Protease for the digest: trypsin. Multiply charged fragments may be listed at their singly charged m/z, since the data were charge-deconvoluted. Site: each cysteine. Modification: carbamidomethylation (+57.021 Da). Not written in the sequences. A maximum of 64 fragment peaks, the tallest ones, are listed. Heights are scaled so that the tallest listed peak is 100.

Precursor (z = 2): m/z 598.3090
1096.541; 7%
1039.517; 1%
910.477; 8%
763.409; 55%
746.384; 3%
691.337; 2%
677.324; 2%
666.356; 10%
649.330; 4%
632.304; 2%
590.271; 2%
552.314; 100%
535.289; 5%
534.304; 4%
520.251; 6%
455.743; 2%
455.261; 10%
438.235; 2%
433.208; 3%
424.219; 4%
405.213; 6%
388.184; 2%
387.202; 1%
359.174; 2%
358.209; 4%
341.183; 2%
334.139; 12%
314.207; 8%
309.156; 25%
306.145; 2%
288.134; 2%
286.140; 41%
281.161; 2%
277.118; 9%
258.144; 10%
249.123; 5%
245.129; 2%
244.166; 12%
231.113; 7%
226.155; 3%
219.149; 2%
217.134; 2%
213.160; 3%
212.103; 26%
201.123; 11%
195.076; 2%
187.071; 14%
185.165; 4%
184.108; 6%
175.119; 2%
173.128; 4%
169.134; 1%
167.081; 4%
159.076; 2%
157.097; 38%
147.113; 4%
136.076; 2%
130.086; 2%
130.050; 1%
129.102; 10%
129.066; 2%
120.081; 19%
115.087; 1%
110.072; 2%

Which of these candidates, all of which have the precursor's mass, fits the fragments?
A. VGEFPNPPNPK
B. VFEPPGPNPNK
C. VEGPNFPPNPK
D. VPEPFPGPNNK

Selected: A, VGEFPNPPNPK. Matched fragment ions of the b and y series: 14 for A, 3 for B, 9 for C and 3 for D.

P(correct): 0.99
Peaks accounted for:
mz,ion
120.081,imm F
129.102,a2
130.086,y1-17
147.113,y1
157.097,b2
159.076,int. GE-28
184.108,int. PN-28
187.071,int. GE
212.103,int. PN
217.134,int. FP-28
226.155,y2-18
244.166,y2
245.129,int. FP
249.123,int. EF-28
258.144,a3
277.118,int. EF
286.140,b3
309.156,int. PNP
334.139,int. GEF
341.183,y3-17
358.209,y3
359.174,int. FPN
405.213,a4
433.208,b4
438.235,y4-17
455.261,y4
455.743,y8(2+)
520.251,int. PNPPN
535.289,y5-17
552.314,y5
649.330,y6-17
666.356,y6
746.384,y7-17
763.409,y7
910.477,y8
1039.517,y9
1096.541,y10